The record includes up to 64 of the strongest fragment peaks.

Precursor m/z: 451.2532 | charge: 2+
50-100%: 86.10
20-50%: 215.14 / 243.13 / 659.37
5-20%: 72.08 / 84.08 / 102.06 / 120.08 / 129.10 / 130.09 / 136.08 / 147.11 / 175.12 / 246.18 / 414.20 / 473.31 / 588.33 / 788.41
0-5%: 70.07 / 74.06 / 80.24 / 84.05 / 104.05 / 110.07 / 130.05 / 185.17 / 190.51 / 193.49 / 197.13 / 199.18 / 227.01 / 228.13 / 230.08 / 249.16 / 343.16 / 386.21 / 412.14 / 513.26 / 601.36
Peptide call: LEADGGLVK
P(correct): 99%
Formula: C39H68N10O14; Calculated monoisotopic mass: 900.4916 Da; Matched intensity: 79%; Measured neutral mass: 900.492 Da; Order not fixed by the main ion series: G5-L7
Ion assignments: 72.08: imm(V); 84.05: imm(E-H2O); 84.08: imm(K-NH3); 86.10: imm(L/I); 102.06: imm(E); 129.10: y1-H2O; 130.09: y1-NH3; 147.11: y1; 215.14: a2; 228.13: int. GGL; 230.08: int. DGG; 243.13: b2; 246.18: y2; 343.16: int. DGGL; 473.31: y5; 588.33: y6; 659.37: y7; 788.41: y8

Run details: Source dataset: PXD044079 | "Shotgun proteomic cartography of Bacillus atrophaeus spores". Sample: Bacillus atrophaeus ATCC 9372. Recorded for this sample: strain: ATCC 9372; material: spores; extract: SDS-PAGE single band, trypsin digest. Digestion protease: trypsin. Recorded on Q Exactive HF.